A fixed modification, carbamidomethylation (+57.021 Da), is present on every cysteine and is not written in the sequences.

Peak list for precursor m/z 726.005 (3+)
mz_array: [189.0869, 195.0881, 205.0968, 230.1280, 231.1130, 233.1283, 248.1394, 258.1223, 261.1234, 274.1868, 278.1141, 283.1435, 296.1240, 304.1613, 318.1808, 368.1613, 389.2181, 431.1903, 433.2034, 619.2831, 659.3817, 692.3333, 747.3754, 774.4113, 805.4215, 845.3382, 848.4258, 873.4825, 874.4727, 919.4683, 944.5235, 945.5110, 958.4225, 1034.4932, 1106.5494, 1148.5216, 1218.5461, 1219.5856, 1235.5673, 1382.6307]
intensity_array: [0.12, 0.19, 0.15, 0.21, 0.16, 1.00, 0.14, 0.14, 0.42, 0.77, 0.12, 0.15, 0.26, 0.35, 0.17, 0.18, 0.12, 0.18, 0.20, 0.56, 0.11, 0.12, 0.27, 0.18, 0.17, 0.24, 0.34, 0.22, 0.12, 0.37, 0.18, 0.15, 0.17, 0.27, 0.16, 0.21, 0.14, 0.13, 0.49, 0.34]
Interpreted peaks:
304.1613 → y2 +ER
433.2034 → y3 +E
619.2831 → y4 +W
747.3754 → y5 +K
848.4258 → y6 +T
919.4683 → y7 +A
1034.4932 → y8 +D
1148.5216 → y9 +N
1235.5673 → y10 +S
1382.6307 → y11 +F
1218.5461 → y10-17
296.1240 → b3-18
189.0869 → a2
318.1808 → internal-FGL
368.1613 → internal-YFG
Leading candidate: ESPYFGLFSNDATKWEER
Confidence in the match: 0.99
Mods: none
Backbone bonds with an ion: 10 of 17
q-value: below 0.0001
Taxon: Leishmania mexicana
Residues whose order the peaks leave open: E1-L7, E17-R18

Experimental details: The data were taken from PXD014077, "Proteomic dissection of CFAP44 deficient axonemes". Species: Leishmania mexicana MHOM/GT/2001/U1103. Experimental condition: strain: MHOM/GT/2001/U1103 Cas9 T7; material: flagellar skeletons (axonemes) of promastigotes; genotype: parental (Cas9 T7); extract: detergent- and salt-insoluble flagellar skeleton fraction. The sample was digested using trypsin. The mass spectrometer used was Q Exactive, with HCD as the fragmentation method.